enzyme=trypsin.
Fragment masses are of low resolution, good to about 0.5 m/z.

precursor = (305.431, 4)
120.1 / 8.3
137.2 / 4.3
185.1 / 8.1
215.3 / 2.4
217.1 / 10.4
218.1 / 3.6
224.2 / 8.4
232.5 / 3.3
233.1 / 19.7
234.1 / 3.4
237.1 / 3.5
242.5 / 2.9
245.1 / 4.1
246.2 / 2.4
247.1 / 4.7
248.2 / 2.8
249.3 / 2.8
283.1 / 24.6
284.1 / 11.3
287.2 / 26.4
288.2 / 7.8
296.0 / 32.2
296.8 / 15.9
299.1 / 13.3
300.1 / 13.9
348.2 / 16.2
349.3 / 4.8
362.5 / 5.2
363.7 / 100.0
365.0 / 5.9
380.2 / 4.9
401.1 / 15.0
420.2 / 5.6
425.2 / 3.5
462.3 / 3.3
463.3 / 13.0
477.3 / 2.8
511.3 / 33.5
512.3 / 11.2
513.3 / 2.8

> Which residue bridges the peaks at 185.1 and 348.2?
The gap is 163.1, which matches tyrosine (Y), residue mass 163.1.

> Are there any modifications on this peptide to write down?
Yes, it is modified: a heavy SILAC label on K1, a heavy SILAC label on K6 and a heavy SILAC label on R9.

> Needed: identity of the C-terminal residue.
That is arginine (R).

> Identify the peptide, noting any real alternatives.
K[+8.0142]NEIIK[+8.0142]EYR[+10.0083] (near certain, 98%)

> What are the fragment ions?
185.1,y1
233.1,b2-H2O
247.1,b4(2+)
348.2,y2
363.7,y5(2+)
380.2,b3
477.3,y3

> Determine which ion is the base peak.
mz=363.7; ion=y5(2+); description=the last 5 residues (IKEYR), charge 2+

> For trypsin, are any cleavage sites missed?
Missed sites: 0.

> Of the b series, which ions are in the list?
b3 and b4.